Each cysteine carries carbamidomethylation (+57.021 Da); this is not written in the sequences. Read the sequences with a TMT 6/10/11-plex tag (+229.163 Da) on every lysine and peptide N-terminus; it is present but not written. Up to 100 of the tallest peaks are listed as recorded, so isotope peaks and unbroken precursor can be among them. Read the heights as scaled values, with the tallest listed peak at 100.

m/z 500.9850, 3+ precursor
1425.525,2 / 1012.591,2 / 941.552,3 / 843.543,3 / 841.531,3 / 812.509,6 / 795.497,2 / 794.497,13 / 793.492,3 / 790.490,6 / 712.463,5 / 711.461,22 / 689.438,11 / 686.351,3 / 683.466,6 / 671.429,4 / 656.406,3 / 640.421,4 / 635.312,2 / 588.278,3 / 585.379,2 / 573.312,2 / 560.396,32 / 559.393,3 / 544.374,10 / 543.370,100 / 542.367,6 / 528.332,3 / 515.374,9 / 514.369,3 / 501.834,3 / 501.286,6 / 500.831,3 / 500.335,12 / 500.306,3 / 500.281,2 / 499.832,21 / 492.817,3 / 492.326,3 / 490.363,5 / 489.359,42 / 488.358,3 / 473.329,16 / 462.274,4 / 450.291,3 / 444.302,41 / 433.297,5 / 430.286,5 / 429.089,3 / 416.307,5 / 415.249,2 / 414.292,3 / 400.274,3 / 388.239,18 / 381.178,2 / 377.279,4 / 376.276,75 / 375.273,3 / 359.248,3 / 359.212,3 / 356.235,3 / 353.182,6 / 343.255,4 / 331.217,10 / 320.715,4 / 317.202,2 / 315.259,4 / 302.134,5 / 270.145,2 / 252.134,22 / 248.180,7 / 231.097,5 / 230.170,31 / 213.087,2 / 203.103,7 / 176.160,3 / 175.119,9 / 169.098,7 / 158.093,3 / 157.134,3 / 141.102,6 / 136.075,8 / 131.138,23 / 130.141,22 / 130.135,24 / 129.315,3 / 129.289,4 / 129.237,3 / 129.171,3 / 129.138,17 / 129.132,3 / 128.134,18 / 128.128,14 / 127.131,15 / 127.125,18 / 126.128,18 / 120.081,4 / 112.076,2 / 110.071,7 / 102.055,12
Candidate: TLVPATEAIK
Conf.: very strong
Molecular formula: C63[13C]8H123N13[15N]2O19
Calculated monoisotopic mass: 1499.9329 Da
Precursor error: +0.2 ppm
Matched intensity: 73%
Bond coverage: 9 of 9
Protein match: Prosaposin (Psap, P10960)
Residues: 280-289
Peaks accounted for: 376.276 is y1, 489.359 is y2, 560.396 is y3, 689.438 is y4, 790.490 is y5, 331.217 is b1, 444.302 is b2, 543.370 is b3, 640.421 is b4, 711.461 is b5, 812.509 is b6, 941.552 is b7, 1012.591 is b8, 359.248 is y1-NH3, 671.429 is y4-H2O, 794.497 is b6-H2O, 416.307 is a2, 515.374 is a3, 683.466 is a5, 141.102 is int(PA-CO), 169.098 is int(PA), 203.103 is int(TE-CO), 213.087 is int(TE-H2O), 231.097 is int(TE), 252.134 is int(PAT-H2O), 270.145 is int(PAT), 302.134 is int(ATE), 102.055 is imm E, 230.170 is cleaved tag, 126.128 is tag reporter, 127.125 is tag reporter, 127.131 is tag reporter, 128.128 is tag reporter, 128.134 is tag reporter, 129.132 is tag reporter, 129.138 is tag reporter, 130.135 is tag reporter, 130.141 is tag reporter, 131.138 is tag reporter, 377.279 is y1 isotope, 490.363 is y2 isotope, 544.374 is b3 isotope, 712.463 is b5 isotope, 795.497 is b6-H2O isotope

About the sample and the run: Taxonomy: Rattus norvegicus. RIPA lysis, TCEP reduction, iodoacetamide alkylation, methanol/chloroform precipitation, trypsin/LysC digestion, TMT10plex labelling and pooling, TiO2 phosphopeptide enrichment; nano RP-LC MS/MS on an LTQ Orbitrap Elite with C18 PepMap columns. Conditions of this sample: strain: INS-1E; material: cell lysate; medium: Krebs-Ringer bicarbonate HEPES buffer; multiplexed conditions: high glucose 16.7 mM and low glucose 2.5 mM at 5, 30 and 60 min. The proteins underwent trypsin digestion. Spectrometer: LTQ Orbitrap Elite.